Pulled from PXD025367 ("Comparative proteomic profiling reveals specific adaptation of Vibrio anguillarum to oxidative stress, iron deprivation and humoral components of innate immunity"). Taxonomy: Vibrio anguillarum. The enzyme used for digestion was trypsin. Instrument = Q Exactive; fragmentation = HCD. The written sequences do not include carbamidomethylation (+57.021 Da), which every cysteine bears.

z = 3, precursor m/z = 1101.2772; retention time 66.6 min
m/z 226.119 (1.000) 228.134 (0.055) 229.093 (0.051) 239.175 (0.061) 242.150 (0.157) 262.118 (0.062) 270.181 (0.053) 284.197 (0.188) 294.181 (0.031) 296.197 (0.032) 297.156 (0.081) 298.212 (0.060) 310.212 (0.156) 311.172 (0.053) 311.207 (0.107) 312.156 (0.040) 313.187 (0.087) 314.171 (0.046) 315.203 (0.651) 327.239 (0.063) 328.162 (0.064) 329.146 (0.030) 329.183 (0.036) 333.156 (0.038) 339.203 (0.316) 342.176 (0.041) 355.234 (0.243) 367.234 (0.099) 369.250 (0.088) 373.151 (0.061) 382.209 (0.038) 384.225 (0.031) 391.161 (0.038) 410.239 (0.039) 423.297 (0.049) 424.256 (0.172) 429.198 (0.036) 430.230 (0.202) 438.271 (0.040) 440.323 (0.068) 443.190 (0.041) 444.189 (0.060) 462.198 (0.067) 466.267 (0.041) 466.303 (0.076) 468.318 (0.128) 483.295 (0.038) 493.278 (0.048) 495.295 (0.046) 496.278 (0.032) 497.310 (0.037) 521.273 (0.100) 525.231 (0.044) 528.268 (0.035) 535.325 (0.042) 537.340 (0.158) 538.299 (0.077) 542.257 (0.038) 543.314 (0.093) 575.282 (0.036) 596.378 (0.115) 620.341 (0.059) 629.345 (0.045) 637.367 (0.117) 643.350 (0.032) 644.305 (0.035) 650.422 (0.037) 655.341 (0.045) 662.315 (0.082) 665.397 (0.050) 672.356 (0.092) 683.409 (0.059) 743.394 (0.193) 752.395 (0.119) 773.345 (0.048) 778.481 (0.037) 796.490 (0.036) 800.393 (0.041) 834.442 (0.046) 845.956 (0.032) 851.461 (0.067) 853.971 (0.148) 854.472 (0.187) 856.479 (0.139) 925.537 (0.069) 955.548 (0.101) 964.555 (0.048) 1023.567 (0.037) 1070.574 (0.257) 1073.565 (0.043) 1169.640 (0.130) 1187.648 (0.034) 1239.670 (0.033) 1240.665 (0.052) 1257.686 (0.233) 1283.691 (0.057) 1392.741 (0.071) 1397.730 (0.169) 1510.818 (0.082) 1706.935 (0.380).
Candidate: LAVALQSIEFNAPQIPVINNVDVIAEIDPAK (confident)
Modifications: none
Formula: C150H245N37O46
Error: +3.9 ppm
Intensity explained: 76%
From protein: Malonyl CoA-acyl carrier protein transacylase (fabD, A0ABD4QQR8)
Location: 212-242
Observed mass: 3300.810 Da
Identified fragments:
  226.119 int PQ
  228.134 int IN
  229.093 int NN
  242.150 int LQ
  262.118 int FN
  284.197 b3
  297.156 int APQ
  310.212 int IPV
  311.172 int LQS-H2O
  313.187 int ALQ
  314.171 int VDV
  315.203 y3
  327.239 a4
  328.162 int NNV
  329.146 int NVD
  329.183 int LQS
  333.156 int FNA
  339.203 int PQI
  342.176 int INN
  355.234 b4
  373.151 int EFN-H2O
  391.161 int EFN
  410.239 int APQI
  423.297 int IPVI
  424.256 int PVIN
  429.198 int AEID
  430.230 y4
  438.271 int QIPV
  440.323 a5
  443.190 int NNVD
  462.198 int EFNA
  468.318 b5
  535.325 int PQIPV
  538.299 int PVINN
  543.314 y5
  596.378 b6
  637.367 int PVINNV
  665.397 b7-H2O
  672.356 y6
  683.409 b7
  743.394 y7
  778.481 b8-H2O
  796.490 b8
  853.971 y16++
  854.472 y16++ iso1
  856.479 y8
  925.537 b9
  955.548 y9
  1070.574 y10
  1169.640 y11
  1239.670 b12-H2O
  1240.665 b12-NH3
  1257.686 b12
  1283.691 y12
  1397.730 y13
  1510.818 y14
  1706.935 y16